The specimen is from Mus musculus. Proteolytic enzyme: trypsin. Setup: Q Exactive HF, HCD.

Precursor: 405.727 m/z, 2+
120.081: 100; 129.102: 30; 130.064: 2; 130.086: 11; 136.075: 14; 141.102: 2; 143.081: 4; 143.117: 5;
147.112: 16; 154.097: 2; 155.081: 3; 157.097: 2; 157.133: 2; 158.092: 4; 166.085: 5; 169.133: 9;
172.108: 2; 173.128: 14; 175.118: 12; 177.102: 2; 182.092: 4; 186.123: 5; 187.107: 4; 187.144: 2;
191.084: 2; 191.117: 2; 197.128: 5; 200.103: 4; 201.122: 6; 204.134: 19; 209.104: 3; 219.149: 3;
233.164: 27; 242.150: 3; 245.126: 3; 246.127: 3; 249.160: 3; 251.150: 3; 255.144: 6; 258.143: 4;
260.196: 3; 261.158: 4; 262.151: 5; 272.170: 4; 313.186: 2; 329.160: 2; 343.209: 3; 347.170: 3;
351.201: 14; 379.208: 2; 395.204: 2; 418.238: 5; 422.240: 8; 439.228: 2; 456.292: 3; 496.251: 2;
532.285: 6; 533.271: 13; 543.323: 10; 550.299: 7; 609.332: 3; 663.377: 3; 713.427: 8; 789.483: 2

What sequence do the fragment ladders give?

Precursor m/z = 405.727, charge = 2+, neutral mass = 809.439 Da.

The y series goes from the C-terminus, and its starting value is water plus a proton (19.018):
y1 147.112: +128.094 = K
y2 204.134: +57.022 = G
y3 351.201: +147.067 = F
y4 422.240: +71.039 = A
y5 550.299: +128.059 = Q
y6 663.377: +113.078 = L/I
Gap from the last y ion to MH+: 147.07 = F

Spectrum assigned to FIQAFGK (calc. 809.444 Da). These steps cannot tell L from I.

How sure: confident
Explained peaks:
mz,ion
147.112,y1+
204.134,y2+
351.201,y3+
422.240,y4+
550.299,y5+
663.377,y6+
261.158,b2+
129.102,y1-H2O+
130.086,y1-NH3+
186.123,y2-H2O+
187.107,y2-NH3+
533.271,y5-NH3+
233.164,a2+
172.108,QA-CO internal
200.103,QA internal
242.150,IQ internal
313.186,IQA internal
347.170,QAF internal
120.081,imm. F